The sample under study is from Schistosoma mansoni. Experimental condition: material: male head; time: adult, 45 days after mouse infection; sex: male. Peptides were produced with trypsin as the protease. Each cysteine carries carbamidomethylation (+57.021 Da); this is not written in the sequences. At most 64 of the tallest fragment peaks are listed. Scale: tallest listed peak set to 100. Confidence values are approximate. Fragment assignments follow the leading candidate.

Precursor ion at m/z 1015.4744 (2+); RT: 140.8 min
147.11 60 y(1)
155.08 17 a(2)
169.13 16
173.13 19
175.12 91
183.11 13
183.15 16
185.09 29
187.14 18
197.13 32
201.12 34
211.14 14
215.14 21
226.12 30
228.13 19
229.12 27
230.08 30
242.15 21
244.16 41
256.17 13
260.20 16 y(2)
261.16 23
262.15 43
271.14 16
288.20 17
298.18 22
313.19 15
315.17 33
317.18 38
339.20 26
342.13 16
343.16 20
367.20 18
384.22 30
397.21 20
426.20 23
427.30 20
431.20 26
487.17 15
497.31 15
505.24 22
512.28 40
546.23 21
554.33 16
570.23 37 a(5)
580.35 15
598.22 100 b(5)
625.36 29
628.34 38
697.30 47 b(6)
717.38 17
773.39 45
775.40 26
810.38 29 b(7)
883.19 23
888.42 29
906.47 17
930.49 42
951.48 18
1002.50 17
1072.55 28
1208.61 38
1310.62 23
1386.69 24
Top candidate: [Gln->pyro-Glu]-QADYHVLVQCETLDDLK
Match confidence: 0.90
Modifications: cyclisation to pyroglutamate on the N-terminus; Molecular formula: C88H136N22O31S; Calculated mass: 2028.9463 Da; Precursor error: -5.9 ppm; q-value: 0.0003